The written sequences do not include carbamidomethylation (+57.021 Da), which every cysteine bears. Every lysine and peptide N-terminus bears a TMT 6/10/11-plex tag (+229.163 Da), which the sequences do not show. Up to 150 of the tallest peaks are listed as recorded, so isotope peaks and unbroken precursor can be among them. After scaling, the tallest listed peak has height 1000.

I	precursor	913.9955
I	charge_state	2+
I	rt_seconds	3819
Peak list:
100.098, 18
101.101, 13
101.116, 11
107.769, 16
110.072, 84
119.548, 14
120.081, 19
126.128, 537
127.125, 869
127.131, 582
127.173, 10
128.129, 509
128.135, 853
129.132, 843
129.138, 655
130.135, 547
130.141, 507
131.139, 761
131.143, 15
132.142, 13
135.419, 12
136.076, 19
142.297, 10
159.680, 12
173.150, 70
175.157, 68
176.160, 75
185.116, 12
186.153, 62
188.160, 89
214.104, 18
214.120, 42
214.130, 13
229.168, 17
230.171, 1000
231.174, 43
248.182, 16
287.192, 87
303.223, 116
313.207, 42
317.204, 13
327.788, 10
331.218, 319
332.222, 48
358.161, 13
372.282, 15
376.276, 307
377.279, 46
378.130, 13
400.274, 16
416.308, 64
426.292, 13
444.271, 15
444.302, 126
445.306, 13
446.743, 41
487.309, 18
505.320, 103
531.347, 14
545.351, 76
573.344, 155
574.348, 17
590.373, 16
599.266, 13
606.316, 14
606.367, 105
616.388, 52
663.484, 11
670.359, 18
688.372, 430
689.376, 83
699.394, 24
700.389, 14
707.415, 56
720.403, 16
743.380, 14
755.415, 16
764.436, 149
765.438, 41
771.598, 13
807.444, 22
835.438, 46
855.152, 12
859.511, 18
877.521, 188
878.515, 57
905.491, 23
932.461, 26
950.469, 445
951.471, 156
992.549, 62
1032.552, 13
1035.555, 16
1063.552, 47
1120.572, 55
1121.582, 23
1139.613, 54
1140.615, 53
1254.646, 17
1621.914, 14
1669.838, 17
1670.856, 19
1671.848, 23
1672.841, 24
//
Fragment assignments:
ion	m/z
y1 +K	376.276
y2 +E	505.320
y3 +T	606.367
y4 +T	707.415
y5 +G	764.436
y6 +L	877.521
y7 +D	992.549
y8 +F	1139.613
y9 +D	1254.646
b1 +T	331.218
b2 +L	444.302
b3 +E	573.344
b4 +D	688.372
b5 +F	835.438
b6 +D	950.469
b7 +L	1063.552
b8 +G	1120.572
y2-H2O	487.309
y6-H2O	859.511
b2-H2O	426.292
b4-H2O	670.359
b6-H2O	932.461
a1	303.223
a2	416.308
a3	545.351
a5	807.444
a7	1035.555
int. LED	358.161
int. DFD	378.130
F immonium	120.081
intact tag	230.171
reporter	126.128
reporter	127.125
reporter	127.131
reporter	128.129
reporter	128.135
reporter	129.132
reporter	129.138
reporter	130.135
reporter	130.141
reporter	131.139
reporter	131.143
reporter isotope	132.142
intact tag isotope	231.174
b1 isotope	332.222
y1 isotope	377.279
b2 isotope	445.306
b3 isotope	574.348
b4 isotope	689.376
y5 isotope	765.438
b6 isotope	951.471
b8 isotope	1121.582
y8 isotope	1140.615
Putative IDs:
#1 TLEDFDLGTTEK (99%)
Calculated mass: 1825.9715 Da
Mass error: +2.7 ppm
Intensity explained: 89%
Backbone bonds with an ion: 11 of 11
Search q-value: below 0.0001
Species: Mus musculus
Observed mass: 1825.976 Da
Residues the ladder does not order: none

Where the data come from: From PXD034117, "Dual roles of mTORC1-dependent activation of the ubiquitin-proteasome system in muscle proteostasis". The sample comes from Mus musculus. Sample conditions: material: skeletal muscle. Digestion was done with trypsin. Instrument used: Q Exactive HF.